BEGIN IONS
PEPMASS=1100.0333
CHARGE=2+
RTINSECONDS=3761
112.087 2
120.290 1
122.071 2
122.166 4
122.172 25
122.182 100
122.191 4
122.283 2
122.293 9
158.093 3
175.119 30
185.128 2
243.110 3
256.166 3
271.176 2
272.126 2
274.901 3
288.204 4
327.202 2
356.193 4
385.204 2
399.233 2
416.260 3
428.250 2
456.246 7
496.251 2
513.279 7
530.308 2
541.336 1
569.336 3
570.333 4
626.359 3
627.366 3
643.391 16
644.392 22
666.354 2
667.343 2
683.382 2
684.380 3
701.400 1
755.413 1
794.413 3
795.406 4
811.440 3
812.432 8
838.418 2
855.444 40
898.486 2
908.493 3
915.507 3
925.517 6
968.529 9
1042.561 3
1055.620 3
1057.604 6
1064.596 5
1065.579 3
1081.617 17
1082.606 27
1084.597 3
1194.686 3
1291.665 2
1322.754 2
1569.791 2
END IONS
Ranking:
1. NTNDANSC[Carbamidomethyl]QIIIPQNQVNR (very likely)
Formula: C88H147N31O33S | Precursor mass error: +1.0 ppm | Explained intensity: 25% | Bonds covered: 6 of 18 | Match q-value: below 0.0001
Assignments:
  175.119 y1
  855.444 y7
  968.529 y8
  1081.617 y9
  1194.686 y10
  1322.754 y11
  158.093 y1-17
  838.418 y7-17
  1064.596 y9-17
  112.087 immonium R-17

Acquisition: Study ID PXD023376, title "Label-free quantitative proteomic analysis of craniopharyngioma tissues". The analysed material came from Homo sapiens. Label-free proteomic comparison of the two craniopharyngioma subtypes, adamantinomatous (ACP) and papillary (PCP), using frozen tumor tissue. Six ACP and six PCP tumors were each analysed by single-run LC-MS/MS to find subtype-associated protein changes. Frozen tumor tissue digested with trypsin; label-free nanoLC-MS/MS on Ultimate 3000 RSLC with EASY-Spray C18 50 cm column coupled to Q Exactive Plus, data-dependent top-15 HCD acquisition. The sample: material: tumor tissue; clinical group: adamantinomatous craniopharyngioma. For digestion, trypsin was used. Instrument and fragmentation method: Q Exactive Plus, HCD.